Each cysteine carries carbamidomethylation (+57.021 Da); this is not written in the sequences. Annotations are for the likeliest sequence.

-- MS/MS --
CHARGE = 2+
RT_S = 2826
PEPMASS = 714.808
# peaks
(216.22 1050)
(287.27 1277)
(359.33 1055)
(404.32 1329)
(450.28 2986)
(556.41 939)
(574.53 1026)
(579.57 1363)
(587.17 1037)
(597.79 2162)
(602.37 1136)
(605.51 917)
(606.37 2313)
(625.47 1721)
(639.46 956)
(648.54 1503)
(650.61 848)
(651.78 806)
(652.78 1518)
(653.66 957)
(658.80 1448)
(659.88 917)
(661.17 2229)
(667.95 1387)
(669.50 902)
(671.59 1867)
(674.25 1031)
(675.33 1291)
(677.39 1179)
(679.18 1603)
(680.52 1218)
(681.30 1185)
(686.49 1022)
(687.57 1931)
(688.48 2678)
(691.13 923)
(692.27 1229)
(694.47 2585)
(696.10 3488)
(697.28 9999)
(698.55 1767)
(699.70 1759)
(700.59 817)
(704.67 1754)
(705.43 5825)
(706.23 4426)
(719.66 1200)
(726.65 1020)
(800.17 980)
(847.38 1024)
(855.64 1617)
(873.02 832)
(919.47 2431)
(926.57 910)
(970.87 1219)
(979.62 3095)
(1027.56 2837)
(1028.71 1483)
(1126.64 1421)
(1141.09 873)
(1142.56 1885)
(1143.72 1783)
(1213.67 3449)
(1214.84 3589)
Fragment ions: 450.28 -> y4; 579.57 -> y5 +E; 726.65 -> y6 +F; 855.64 -> y7 +E; 1027.56 -> y9 +GD; 1142.56 -> y10 +D; 1213.67 -> y11 +A; 671.59 -> y12^2 +Q; 216.22 -> b2 +SQ; 287.27 -> b3 +A; 574.53 -> b6 +DGD; 979.62 -> b9 +EFE; 1126.64 -> b10 +F; 556.41 -> b6-H2O; 705.43 -> p-H2O^2; 1028.71 -> y9 M+1
Possible identities:
1. SQADGDEFEFAGR 99%
PTMs: none
Elemental formula: C60H85N17O24
Backbone bonds with an ion: 9 of 12
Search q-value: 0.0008
Observed mass: 1427.601 Da
Order taken from the database: G5-D6, A11-R13

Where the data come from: The protease here was trypsin. Measurements were performed with LTQ Orbitrap Elite as the instrument. MS2 resolution: low (0.5 m/z tolerance).